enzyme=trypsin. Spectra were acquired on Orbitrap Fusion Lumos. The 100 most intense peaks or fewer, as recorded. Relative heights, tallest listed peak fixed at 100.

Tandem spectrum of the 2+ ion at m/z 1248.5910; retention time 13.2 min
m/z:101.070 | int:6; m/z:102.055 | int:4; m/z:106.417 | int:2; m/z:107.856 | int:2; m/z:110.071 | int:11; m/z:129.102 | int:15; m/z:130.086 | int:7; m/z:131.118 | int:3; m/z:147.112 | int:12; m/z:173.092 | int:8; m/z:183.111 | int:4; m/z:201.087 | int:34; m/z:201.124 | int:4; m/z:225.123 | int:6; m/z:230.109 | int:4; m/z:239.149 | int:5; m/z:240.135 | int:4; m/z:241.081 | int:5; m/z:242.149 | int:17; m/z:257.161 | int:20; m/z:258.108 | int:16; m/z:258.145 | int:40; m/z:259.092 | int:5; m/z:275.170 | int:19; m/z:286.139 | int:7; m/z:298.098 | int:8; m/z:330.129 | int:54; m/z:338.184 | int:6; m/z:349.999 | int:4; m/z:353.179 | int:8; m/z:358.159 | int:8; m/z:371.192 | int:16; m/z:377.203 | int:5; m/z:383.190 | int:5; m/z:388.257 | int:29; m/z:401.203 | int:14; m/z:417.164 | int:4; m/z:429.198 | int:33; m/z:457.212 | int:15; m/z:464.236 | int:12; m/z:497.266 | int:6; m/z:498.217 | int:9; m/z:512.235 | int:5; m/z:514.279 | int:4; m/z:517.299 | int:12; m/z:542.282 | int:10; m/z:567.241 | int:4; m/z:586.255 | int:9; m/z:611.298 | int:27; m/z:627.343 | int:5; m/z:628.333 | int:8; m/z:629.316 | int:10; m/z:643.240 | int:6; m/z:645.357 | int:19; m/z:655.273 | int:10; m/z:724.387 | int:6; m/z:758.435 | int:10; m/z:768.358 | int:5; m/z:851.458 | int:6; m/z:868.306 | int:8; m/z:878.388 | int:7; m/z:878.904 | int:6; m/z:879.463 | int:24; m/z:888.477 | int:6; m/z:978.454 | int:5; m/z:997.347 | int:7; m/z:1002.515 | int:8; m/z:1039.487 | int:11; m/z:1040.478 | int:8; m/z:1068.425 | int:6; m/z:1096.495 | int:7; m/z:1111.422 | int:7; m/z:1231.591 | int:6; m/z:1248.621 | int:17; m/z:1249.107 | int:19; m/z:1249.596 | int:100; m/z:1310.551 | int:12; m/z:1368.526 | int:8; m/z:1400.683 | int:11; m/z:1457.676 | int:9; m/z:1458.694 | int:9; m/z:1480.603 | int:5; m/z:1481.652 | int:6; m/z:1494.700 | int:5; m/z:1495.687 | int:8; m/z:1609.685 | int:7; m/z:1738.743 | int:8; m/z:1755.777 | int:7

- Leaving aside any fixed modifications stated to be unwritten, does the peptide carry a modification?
  Yes. Modification(s): carbamidomethylation on C9.

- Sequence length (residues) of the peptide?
  21 amino acid residues.

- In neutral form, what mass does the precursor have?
  2495.167 Da, from (m/z − 1.00728) × 2.

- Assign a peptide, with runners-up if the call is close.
  1) AEEVLSLHC[+57.0215]GPWDDEIQELQK	near certain, 99%

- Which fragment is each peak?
  101.07 is imm. Q | 102.06 is imm. E | 110.07 is imm. H | 129.10 is y1-H2O | 130.09 is y1-NH3 | 147.11 is y1 | 173.09 is a2 | 183.11 is internal-LS-H2O | 201.09 is b2 | 201.12 is internal-LS | 241.08 is internal-EE-H2O | 242.15 is internal-IQ | 257.16 is y2-H2O | 258.11 is internal-QE | 258.15 is y2-NH3 | 259.09 is internal-EE | 275.17 is y2 | 298.10 is internal-HC[+57.0215] | 330.13 is b3 | 338.18 is internal-SLH | 353.18 is internal-EIQ-H2O | 358.16 is internal-EEV | 371.19 is internal-EIQ | 388.26 is y3 | 401.20 is a4 | 429.20 is b4 | 517.30 is y4 | 542.28 is b5 | 611.30 is b6-H2O | 627.34 is y5-H2O | 628.33 is y5-NH3 | 629.32 is b6 | 643.24 is internal-PWDDE | 645.36 is y5 | 724.39 is b7-H2O | 758.44 is y6 | 851.46 is a8 | 879.46 is b8 | 1002.52 is y8 | 1039.49 is b9 | 1096.50 is b10 | 1400.68 is y11 | 1457.68 is y12 | 1609.69 is b14 | 1738.74 is b15

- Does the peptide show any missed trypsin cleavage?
  Count: 0.

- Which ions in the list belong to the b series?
  b2, b3, b4, b5, b6, b8, b9, b10, b14 and b15.